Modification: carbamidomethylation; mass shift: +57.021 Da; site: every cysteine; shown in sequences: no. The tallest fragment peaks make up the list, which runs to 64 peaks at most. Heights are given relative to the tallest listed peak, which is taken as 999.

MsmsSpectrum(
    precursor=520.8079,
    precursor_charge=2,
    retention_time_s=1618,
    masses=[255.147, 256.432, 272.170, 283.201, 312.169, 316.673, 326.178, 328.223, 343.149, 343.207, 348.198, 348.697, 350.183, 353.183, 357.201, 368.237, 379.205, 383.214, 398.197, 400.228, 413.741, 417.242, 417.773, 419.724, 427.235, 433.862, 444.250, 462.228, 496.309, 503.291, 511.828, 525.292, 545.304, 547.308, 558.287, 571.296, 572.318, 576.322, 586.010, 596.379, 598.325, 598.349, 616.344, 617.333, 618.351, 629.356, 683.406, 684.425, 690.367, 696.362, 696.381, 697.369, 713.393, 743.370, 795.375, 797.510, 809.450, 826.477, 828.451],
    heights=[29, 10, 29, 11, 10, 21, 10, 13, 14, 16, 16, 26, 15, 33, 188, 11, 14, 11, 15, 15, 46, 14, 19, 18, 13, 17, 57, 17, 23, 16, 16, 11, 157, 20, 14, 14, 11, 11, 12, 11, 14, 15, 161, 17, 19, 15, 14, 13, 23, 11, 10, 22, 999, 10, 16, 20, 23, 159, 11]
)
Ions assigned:
  272.170 y2 +PR
  343.207 y3 +A
  444.250 y4 +T
  545.304 y5 +T
  616.344 y6 +A
  713.393 y7 +P
  357.201 y7++
  826.477 y8 +I
  413.741 y8++
  328.223 b3 +TLI
  496.309 b5 +PA
  255.147 y2-NH3
  326.178 y3-NH3
  427.235 y4-NH3
  598.325 y6-H2O
  696.362 y7-NH3
  348.198 y7-H2O++
  809.450 y8-NH3
ID: TLIPATTAPR
Conf.: 0.99
Modifications: none; Elemental formula: C46H81N13O14; Mass error: -1.3 ppm; Bonds covered: 7 of 9; Protein's organism: Caulobacter vibrioides; Specificity: one end was not made by the enzyme; Order taken from the database: T1-L2, P9-R10

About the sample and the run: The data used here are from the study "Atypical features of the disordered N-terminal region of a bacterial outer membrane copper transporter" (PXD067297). Sampled organism(s): Caulobacter vibrioides NA1000. Enzyme: trypsin. Source instrument: timsTOF Pro.